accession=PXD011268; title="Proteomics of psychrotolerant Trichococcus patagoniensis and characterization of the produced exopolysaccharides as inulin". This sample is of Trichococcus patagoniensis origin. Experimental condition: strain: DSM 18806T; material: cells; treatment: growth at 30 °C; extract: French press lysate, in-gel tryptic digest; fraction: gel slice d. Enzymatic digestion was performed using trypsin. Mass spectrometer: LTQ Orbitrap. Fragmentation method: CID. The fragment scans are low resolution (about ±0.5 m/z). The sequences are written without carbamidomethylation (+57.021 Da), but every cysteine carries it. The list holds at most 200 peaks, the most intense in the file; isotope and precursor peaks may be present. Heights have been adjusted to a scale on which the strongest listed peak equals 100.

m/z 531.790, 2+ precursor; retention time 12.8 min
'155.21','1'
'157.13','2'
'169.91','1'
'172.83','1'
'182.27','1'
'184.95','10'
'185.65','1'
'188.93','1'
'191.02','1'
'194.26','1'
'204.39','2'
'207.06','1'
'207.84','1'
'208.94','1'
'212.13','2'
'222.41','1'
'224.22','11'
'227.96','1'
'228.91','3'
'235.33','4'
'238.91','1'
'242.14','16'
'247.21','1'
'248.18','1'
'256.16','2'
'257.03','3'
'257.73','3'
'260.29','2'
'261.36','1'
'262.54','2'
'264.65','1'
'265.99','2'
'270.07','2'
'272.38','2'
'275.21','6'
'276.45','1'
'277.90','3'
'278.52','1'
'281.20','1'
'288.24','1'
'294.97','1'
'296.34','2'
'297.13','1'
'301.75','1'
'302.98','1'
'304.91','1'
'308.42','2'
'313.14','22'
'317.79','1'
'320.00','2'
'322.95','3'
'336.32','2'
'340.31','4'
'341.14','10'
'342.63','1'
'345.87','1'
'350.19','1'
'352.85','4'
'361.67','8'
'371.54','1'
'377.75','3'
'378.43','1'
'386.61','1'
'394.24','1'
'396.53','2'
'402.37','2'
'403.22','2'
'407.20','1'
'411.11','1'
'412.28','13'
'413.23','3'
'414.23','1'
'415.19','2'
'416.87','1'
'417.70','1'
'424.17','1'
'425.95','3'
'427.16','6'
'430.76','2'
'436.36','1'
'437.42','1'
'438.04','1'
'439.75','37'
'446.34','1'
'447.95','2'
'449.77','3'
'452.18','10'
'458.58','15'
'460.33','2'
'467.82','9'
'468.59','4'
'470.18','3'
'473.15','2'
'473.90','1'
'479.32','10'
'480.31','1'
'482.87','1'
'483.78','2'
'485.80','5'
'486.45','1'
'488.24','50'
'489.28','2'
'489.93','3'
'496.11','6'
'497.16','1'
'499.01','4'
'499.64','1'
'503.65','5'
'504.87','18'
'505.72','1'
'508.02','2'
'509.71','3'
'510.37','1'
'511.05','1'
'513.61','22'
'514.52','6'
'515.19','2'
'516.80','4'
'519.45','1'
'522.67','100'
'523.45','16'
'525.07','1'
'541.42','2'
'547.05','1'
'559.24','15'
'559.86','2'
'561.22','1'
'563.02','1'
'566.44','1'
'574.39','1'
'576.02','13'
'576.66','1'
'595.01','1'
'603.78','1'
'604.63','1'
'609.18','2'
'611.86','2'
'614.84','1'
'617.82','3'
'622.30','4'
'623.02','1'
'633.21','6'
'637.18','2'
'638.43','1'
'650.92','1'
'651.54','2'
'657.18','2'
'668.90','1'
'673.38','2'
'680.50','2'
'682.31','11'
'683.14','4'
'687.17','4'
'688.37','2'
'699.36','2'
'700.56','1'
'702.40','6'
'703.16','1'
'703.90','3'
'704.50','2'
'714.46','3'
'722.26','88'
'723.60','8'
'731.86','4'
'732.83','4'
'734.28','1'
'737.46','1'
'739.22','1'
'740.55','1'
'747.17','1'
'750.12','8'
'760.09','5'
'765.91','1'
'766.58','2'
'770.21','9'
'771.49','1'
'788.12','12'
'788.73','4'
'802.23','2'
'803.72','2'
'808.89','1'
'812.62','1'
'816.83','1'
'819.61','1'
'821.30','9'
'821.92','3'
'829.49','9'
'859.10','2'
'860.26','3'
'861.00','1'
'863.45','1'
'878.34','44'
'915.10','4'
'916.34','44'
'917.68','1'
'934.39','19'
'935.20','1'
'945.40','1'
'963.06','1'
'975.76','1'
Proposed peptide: SPGVYFHKK
How sure: near certain, 99%
Other contenders: none
Mods: none; Formula: C51H75N13O12; Calculated mass: 1061.5658 Da; Intensity explained: 51%; Protein's organism: Trichococcus patagoniensis; Precursor neutral mass: 1061.565 Da; Order not shown by the fragments: none
Fragment matches: 275.21 = y2; 412.28 = y3; 559.24 = y4; 722.26 = y5; 361.67 = y5++; 821.30 = y6; 878.34 = y7; 439.75 = y7++; 488.24 = y8++; 184.95 = b2; 242.14 = b3; 341.14 = b4; 788.12 = b7; 916.34 = b8; 458.58 = b8++; 633.21 = b6-H2O; 770.21 = b7-H2O; 522.67 = precursor-H2O++; 413.23 = y3 isotope